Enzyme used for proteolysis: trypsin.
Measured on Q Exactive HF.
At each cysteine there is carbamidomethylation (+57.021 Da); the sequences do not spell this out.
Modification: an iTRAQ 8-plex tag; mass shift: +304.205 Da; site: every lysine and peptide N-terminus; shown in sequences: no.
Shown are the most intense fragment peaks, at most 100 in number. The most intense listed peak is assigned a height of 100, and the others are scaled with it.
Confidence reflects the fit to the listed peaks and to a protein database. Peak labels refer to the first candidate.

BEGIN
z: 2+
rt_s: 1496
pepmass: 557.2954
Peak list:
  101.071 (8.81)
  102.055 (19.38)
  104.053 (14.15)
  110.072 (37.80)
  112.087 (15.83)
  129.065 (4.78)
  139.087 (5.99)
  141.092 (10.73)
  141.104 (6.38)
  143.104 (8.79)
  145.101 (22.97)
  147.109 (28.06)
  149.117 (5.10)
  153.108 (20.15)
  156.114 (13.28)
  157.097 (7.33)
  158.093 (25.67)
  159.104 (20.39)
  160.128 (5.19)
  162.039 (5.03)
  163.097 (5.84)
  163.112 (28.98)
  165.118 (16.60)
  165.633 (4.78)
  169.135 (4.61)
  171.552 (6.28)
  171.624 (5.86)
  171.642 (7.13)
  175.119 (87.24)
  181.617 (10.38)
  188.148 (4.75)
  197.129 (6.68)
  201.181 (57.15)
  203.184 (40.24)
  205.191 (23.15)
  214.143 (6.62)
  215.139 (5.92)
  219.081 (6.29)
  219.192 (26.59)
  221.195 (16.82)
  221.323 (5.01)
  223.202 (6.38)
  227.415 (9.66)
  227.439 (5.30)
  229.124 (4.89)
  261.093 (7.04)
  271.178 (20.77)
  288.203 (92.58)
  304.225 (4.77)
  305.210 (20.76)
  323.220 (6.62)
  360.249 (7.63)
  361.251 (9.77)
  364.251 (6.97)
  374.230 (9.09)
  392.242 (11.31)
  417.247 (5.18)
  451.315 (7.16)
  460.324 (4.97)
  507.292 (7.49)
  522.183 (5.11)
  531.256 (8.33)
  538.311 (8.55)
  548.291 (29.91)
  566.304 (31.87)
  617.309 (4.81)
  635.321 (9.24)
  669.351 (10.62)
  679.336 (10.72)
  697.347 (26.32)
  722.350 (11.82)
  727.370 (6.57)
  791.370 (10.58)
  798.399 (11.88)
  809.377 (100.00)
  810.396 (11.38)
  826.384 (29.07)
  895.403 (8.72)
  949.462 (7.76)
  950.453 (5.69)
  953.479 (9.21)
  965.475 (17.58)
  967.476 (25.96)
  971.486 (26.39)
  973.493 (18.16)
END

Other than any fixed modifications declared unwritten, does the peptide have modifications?
Modifications to report: none.

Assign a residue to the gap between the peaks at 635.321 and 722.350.
Spacing 87.029 -> serine (S), residue mass 87.032.

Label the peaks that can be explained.
y1 +R 175.12, y2 +I 288.20, y3 +E 417.25, y4 +M 548.29, y5 +S 635.32, y6 +S 722.35, b1 +S 392.24, b3 +SS 566.30, b4 +M 697.35, b5 +E 826.38, y1-NH3 158.09, y2-NH3 271.18, y4-NH3 531.26, y5-H2O 617.31, b4-H2O 679.34, a1 364.25, a3 538.31, a4 669.35, a5 798.40, immonium E 102.06, immonium M 104.05, immonium R-NH3 112.09

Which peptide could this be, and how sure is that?
SSSMEIR
Confidence in the match: 99%

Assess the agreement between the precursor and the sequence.
The deviation from the calculated m/z of 557.2974 is -3.6 ppm.